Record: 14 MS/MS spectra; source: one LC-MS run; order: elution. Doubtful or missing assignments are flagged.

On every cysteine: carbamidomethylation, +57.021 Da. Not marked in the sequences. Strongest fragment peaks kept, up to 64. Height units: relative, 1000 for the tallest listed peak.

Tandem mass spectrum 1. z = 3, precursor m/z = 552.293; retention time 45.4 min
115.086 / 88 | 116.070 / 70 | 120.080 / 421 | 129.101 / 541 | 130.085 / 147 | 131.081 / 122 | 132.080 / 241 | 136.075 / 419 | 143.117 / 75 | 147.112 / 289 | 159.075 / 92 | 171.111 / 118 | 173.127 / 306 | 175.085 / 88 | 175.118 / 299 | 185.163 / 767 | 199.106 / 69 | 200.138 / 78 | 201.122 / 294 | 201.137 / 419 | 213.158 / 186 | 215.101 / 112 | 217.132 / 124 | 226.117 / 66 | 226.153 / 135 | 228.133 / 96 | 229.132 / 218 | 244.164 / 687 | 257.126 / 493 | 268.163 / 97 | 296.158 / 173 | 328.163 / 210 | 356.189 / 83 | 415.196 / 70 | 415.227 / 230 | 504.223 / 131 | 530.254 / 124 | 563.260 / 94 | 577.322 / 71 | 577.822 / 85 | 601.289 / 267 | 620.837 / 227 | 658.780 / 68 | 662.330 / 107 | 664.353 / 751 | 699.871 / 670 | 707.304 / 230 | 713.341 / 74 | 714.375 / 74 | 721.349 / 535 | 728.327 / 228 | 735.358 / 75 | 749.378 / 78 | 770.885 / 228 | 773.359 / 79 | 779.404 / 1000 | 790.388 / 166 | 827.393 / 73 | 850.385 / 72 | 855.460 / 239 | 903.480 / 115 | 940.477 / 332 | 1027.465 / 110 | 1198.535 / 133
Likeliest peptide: unidentified

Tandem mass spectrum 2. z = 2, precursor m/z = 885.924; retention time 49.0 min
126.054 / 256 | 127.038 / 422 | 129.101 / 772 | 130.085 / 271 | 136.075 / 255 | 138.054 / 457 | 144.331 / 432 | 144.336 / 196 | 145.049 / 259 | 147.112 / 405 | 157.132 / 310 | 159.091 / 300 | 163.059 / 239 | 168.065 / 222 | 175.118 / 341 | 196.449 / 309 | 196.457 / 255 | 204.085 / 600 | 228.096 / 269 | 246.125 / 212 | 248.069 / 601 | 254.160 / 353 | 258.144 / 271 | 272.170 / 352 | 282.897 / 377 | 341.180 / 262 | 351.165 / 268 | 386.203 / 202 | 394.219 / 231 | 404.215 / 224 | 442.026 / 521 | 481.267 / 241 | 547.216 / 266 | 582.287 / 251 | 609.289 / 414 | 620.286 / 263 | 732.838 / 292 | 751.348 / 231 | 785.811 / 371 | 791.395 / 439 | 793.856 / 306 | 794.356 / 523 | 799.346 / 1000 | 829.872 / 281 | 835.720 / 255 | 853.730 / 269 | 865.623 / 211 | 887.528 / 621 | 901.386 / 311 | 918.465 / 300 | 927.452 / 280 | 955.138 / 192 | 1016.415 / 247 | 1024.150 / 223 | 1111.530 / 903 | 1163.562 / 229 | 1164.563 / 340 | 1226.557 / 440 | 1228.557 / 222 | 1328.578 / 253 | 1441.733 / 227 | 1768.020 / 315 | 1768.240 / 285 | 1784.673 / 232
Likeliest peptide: unidentified

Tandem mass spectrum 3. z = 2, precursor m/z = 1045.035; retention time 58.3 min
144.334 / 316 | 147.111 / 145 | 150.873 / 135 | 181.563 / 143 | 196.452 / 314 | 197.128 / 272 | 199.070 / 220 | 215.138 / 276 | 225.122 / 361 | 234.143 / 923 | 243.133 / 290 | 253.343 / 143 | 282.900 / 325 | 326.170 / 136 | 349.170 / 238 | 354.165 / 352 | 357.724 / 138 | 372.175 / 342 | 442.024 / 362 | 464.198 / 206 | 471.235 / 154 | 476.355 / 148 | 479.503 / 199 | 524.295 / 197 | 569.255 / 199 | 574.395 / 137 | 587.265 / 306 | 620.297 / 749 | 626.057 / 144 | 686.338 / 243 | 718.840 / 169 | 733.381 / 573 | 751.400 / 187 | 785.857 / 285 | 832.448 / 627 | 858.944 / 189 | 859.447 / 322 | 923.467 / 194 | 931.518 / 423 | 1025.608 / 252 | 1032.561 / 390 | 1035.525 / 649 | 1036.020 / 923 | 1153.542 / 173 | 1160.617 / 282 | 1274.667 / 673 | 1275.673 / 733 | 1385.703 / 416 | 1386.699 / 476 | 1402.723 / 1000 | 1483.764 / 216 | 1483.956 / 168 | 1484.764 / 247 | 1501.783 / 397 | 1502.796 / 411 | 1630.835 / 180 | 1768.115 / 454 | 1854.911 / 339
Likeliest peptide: no peptide assigned

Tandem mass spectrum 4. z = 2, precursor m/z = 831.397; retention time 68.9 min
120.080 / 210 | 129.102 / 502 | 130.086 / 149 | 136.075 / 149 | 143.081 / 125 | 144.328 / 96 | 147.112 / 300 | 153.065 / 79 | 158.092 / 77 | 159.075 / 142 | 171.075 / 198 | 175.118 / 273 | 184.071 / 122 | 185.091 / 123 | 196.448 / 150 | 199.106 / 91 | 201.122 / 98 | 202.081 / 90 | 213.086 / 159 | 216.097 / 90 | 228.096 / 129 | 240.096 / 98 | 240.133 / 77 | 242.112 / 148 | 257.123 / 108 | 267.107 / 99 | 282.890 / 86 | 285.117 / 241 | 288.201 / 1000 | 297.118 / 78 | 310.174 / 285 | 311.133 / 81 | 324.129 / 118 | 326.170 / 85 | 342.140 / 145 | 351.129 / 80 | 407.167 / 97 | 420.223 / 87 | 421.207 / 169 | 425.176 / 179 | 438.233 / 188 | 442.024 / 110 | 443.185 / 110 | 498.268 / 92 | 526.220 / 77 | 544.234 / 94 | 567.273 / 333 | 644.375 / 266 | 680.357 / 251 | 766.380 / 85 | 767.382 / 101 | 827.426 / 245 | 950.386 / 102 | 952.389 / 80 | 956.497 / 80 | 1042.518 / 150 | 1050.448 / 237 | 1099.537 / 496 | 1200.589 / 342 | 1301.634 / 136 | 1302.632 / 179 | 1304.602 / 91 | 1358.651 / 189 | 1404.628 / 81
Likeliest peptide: unassigned

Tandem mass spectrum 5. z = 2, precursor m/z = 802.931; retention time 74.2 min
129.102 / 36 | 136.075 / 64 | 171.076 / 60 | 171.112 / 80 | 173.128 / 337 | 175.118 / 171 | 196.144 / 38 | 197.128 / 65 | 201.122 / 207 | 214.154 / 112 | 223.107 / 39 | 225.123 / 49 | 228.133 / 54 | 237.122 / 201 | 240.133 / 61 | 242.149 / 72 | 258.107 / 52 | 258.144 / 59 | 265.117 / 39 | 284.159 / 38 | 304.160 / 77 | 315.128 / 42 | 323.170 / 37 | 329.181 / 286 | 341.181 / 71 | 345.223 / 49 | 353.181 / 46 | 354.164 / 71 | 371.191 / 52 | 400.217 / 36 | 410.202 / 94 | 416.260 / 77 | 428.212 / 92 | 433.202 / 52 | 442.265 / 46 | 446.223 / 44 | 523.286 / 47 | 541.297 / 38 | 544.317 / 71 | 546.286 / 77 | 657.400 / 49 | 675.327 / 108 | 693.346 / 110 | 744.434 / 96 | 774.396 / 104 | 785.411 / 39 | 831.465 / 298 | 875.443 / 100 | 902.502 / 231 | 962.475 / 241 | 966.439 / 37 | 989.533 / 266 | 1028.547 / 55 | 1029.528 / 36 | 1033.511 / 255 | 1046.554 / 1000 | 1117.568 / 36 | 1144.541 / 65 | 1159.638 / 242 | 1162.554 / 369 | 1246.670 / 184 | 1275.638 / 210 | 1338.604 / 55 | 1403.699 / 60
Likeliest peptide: unassigned

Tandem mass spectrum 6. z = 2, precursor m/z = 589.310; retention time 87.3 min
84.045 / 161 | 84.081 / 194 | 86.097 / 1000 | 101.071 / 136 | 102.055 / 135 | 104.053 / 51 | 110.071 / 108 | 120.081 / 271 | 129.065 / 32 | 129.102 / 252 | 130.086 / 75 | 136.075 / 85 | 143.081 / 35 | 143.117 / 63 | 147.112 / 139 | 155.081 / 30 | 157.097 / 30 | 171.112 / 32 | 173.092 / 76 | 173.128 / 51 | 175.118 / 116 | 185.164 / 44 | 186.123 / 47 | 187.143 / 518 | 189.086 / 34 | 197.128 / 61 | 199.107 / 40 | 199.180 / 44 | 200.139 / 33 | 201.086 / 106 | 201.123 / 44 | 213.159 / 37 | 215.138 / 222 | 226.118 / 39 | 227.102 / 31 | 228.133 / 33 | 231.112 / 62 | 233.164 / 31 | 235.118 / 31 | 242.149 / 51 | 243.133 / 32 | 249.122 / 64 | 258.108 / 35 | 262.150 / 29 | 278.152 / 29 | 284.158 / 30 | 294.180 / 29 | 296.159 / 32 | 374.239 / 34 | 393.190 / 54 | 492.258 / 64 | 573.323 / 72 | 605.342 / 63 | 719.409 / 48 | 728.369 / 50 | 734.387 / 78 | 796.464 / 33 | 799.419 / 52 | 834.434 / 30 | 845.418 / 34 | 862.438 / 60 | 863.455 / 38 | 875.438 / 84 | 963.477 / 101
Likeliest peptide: TIEDTMLNIK
Certainty: 0.99
Molecular formula: C50H88N12O18S; Monoisotopic mass: 1176.6060 Da; Source protein: ADP-ribosylation factor interacting protein 1 (arfaptin 1) (ARFIP1, A0A671XL73); Species: Sparus aurata; Order not fixed by the main ion series: T1-I2, T5-L7, N8-I9
What each peak is: 84.05 is immonium E-H2O; 84.08 is immonium K-NH3; 86.10 is immonium L/I; 102.06 is immonium E; 104.05 is immonium M; 129.10 is y1-H2O; 130.09 is y1-NH3; 147.11 is y1; 187.14 is a2; 197.13 is b2-H2O; 215.14 is b2; 374.24 is y3; 719.41 is y6; 834.43 is y7; 963.48 is y8

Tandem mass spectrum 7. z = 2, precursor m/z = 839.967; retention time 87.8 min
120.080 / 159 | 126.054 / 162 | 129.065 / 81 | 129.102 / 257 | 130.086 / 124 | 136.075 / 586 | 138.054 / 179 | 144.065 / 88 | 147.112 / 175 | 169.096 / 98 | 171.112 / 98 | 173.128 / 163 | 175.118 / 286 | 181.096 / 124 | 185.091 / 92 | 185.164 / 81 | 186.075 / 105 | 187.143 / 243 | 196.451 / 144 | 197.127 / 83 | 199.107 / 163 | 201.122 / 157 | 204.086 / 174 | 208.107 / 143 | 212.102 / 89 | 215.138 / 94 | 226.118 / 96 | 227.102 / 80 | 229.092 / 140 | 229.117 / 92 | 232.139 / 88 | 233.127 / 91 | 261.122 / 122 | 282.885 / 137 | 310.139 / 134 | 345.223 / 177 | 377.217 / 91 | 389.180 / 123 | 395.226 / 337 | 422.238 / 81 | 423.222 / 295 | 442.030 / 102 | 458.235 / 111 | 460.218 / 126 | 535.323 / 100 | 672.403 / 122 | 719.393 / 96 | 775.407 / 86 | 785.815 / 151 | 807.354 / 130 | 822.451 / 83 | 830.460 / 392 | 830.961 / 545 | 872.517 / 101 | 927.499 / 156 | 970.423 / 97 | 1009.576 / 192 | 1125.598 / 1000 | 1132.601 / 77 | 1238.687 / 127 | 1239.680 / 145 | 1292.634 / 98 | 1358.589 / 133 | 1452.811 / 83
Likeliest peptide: QLTAQQHSILVDLGR
Certainty: 0.95
Molecular formula: C72H123N23O23; Monoisotopic mass: 1677.9162 Da; Source protein: TBC1 domain family member 4 (TBC1D4, A0A671USU1); Species: Sparus aurata; Order not fixed by the main ion series: Q1-L2, T3-Q6, S8-I9, L10-D12
What each peak is: 175.12 is y1; 232.14 is y2; 345.22 is y3; 672.40 is y6; 719.39 is y13^2; 830.96 is p-H2O^2; 872.52 is y8; 1009.58 is y9
Likely also present: QPTIIPTPNSNVAIGR, 2+, precursor 839.47. Ions: 226.12 is b2; 927.50 is y9; 1125.60 is y11; 1238.69 is y12; 1452.81 is y14

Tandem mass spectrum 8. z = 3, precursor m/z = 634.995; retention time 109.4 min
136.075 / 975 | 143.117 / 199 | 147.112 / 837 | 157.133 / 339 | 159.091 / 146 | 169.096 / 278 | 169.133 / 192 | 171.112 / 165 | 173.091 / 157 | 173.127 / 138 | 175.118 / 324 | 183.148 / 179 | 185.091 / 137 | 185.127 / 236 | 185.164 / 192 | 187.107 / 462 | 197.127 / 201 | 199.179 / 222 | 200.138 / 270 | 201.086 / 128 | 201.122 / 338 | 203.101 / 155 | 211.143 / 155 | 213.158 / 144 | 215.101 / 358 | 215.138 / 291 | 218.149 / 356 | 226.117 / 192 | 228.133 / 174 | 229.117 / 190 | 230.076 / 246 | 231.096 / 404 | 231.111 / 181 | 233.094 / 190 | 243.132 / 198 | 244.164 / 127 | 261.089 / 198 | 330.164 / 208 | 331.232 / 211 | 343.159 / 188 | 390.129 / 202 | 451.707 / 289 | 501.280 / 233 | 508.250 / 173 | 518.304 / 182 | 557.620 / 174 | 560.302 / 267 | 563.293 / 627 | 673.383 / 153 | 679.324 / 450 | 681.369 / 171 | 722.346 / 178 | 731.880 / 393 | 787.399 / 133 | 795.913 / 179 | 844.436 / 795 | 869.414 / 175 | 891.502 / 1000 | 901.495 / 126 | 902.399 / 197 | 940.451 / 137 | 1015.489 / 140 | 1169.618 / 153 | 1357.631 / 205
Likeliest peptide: unassigned

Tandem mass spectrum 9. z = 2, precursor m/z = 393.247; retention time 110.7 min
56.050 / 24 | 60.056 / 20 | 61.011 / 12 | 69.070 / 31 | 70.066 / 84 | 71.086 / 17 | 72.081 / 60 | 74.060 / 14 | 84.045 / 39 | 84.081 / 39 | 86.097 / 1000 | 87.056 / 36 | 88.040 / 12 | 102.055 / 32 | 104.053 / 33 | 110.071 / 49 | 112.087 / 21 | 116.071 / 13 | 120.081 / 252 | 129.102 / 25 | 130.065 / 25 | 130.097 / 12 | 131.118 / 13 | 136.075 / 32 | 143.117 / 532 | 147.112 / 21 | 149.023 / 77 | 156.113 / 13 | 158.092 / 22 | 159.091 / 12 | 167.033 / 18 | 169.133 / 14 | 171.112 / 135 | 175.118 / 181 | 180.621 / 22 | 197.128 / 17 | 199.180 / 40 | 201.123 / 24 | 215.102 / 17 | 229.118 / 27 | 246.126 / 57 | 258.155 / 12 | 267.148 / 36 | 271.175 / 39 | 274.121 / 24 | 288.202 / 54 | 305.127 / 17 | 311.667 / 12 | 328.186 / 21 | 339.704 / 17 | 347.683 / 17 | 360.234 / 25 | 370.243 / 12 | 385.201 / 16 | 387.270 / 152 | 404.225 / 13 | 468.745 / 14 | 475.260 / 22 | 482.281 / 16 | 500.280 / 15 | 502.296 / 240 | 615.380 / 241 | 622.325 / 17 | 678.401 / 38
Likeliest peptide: GLLDVLR
Certainty: 0.90
Molecular formula: C35H64N10O10; Monoisotopic mass: 784.4807 Da; Source protein: Uncharacterized protein (ppp4r1l, A0A671U3J2); Species: Sparus aurata; Order not fixed by the main ion series: G1-L2
What each peak is: 72.08 is immonium V; 86.10 is immonium L/I; 88.04 is immonium D; 112.09 is immonium R-NH3; 143.12 is a2; 158.09 is y1-NH3; 171.11 is b2; 175.12 is y1; 201.12 is LD-CO internal; 215.10 is DV internal; 229.12 is LD internal; 271.18 is y2-NH3; 288.20 is y2; 328.19 is LDV internal; 370.24 is y3-NH3; 387.27 is y3; 502.30 is y4; 615.38 is y5

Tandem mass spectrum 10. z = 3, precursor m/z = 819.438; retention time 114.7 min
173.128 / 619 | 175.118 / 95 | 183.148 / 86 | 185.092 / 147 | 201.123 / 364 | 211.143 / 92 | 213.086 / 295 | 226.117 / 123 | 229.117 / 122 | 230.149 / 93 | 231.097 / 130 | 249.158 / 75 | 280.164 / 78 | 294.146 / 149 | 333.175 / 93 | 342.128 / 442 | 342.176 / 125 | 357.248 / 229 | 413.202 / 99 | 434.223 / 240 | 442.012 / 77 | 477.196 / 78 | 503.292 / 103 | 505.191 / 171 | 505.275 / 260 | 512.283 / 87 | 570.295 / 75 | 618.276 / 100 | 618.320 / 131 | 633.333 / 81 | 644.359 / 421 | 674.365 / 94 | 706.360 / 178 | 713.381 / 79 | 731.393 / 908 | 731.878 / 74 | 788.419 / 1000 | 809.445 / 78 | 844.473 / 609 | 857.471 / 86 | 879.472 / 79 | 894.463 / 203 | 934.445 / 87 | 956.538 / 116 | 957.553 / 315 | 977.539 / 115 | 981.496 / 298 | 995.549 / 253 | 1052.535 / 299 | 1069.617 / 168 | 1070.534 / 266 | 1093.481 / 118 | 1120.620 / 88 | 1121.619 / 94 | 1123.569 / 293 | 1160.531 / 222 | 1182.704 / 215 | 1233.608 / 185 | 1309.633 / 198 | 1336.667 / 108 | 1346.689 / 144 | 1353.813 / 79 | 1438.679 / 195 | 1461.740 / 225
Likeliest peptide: ASKPQPSISVPDEYLISPITGEK
Certainty: 0.90
Molecular formula: C110H178N26O37; Monoisotopic mass: 2455.2846 Da; Source protein: Splicing factor 3A subunit 1 (SF3A1, A0A671UT06); Species: Sparus aurata; Order not fixed by the main ion series: A1-Q5, P6-I8, S9-V10, P11-E13, P18-I19, G21-K23
What each peak is: 333.18 is y3; 342.13 is PDE internal; 434.22 is y4; 505.19 is PDEY internal; 512.28 is b5; 618.28 is PDEYL internal; 644.36 is y6; 713.38 is y7-H2O; 731.39 is y7; 809.45 is b8; 844.47 is y8; 957.55 is y9; 977.54 is b10-H2O; 995.55 is b10; 1120.62 is y10; 1121.62 is y10 13C; 1336.67 is b13; 1346.69 is y12-H2O; 1461.74 is y13

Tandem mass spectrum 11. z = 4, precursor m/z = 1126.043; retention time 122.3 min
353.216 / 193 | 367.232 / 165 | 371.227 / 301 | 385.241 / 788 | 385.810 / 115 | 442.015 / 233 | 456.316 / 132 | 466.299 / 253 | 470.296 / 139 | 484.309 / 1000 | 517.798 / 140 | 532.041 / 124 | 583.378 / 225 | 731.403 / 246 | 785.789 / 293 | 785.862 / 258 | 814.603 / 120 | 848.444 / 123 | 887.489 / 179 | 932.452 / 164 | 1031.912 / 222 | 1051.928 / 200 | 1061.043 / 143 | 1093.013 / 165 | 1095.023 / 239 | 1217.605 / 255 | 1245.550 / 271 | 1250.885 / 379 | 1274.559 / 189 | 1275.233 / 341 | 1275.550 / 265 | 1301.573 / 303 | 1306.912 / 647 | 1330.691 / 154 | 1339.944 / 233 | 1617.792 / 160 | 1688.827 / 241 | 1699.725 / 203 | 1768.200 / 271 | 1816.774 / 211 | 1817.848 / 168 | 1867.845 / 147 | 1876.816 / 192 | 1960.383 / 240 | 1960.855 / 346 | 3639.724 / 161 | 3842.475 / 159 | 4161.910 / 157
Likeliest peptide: unknown

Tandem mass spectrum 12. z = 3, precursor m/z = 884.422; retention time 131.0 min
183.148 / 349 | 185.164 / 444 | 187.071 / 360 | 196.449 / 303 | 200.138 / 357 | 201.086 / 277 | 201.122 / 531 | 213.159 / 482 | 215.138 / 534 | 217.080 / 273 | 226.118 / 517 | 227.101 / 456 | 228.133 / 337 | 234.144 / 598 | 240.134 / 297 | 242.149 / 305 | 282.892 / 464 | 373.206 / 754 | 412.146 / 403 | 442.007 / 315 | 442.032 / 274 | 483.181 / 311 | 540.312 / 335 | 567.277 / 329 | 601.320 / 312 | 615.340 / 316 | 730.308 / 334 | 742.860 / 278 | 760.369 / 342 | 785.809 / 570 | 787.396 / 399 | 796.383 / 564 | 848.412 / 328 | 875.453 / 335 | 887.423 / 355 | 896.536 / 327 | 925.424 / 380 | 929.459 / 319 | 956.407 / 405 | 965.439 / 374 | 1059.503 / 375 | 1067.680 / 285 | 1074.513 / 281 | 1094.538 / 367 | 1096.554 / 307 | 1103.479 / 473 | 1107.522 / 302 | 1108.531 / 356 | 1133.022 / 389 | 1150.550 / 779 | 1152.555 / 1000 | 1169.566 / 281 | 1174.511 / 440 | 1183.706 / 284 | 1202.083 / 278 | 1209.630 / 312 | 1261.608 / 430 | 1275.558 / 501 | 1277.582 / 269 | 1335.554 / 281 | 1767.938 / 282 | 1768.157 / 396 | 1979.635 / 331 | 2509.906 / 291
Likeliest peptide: unknown

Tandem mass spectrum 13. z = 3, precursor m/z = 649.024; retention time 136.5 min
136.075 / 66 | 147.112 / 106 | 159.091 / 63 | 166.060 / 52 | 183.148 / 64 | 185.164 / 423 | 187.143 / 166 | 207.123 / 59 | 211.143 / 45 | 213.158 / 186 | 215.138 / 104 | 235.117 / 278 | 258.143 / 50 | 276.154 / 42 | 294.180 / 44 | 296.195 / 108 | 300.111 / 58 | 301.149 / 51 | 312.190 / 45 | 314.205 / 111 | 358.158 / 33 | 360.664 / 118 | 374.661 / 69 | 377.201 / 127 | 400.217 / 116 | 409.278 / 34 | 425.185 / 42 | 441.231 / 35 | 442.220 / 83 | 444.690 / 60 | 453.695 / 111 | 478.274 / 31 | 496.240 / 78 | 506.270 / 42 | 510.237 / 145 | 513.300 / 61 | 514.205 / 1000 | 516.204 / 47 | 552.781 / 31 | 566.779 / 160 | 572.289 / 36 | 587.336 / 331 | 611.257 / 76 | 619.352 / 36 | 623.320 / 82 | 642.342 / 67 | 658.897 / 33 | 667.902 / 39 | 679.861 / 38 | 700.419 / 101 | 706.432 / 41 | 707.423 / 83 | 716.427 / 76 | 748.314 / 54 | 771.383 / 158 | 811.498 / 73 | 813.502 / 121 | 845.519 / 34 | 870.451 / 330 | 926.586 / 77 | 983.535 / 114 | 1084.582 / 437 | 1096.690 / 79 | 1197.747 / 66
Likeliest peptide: unknown

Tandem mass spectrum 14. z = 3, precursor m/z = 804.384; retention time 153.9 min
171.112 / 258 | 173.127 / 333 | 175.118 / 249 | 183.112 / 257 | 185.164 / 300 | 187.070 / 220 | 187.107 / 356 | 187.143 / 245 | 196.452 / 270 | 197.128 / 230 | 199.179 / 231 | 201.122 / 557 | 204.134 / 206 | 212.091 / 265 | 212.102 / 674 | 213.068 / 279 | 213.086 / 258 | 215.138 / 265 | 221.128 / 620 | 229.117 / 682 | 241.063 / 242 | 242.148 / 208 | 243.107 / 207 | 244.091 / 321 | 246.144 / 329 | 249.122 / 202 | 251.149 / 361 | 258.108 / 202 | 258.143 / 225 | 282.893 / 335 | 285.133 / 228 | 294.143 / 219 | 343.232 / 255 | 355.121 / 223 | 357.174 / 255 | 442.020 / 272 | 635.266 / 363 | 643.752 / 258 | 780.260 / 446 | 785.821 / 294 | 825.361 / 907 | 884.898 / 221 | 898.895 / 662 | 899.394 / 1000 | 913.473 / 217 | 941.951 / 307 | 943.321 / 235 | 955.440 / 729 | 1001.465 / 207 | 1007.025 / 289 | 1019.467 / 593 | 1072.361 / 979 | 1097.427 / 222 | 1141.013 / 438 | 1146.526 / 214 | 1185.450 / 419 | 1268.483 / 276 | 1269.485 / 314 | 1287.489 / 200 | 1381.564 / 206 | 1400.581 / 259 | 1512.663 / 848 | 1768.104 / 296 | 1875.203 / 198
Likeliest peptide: no confident match

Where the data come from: Sample source (organism): Sparus aurata. Sample conditions: material: skin mucus; treatment: repeated net-handling. Protease used: trypsin. Run on Q Exactive.